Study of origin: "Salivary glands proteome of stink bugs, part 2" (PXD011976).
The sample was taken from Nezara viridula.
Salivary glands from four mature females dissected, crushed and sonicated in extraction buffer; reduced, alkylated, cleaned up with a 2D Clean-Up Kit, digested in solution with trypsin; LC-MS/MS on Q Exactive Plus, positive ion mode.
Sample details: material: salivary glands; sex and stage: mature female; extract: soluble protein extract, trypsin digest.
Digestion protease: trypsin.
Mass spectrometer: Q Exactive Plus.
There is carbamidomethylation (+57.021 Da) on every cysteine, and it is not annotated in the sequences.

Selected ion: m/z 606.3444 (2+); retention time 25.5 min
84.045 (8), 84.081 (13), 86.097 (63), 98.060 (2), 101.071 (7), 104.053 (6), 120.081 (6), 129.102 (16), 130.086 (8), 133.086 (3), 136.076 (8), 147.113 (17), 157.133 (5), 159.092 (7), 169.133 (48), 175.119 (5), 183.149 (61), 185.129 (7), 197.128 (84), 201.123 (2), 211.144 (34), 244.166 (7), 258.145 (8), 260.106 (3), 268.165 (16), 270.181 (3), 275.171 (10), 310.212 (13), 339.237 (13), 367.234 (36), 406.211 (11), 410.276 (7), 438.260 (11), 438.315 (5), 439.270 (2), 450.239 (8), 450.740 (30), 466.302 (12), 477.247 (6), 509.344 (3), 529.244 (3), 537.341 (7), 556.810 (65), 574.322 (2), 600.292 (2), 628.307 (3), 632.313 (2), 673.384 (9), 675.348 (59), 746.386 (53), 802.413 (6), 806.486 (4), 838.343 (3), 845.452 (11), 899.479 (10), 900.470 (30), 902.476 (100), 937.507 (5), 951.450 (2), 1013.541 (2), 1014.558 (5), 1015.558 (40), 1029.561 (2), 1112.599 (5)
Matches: {"VPIGVAPTAMQK": 0.99}
PTMs: none | Matched intensity: 80% | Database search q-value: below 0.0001 | From protein: (S)-2-hydroxy-acid oxidase (NEZAVI_LOCUS14575, A0A9P0MW99) | Organism: Nezara viridula | Neutral mass: 1210.674 Da
Peak assignments:
84.045	imm. Q-17
84.081	imm. K-17
86.097	imm. L/I
101.071	imm. Q
104.053	imm. M
129.102	y1-18
130.086	y1-17
147.113	y1
169.133	a2
183.149	internal PI-28
197.128	b2
211.144	internal PI
258.145	y2-17
260.106	internal MQ
268.165	internal PIG
270.181	internal IGV
275.171	y2
310.212	b3
339.237	a4
367.234	b4
406.211	y3
466.302	b5
477.247	y4
509.344	a6
529.244	internal PTAMQ
537.341	b6
556.810	y11^2
675.348	y6
746.386	y7
845.452	y8
902.476	y9
1015.558	y10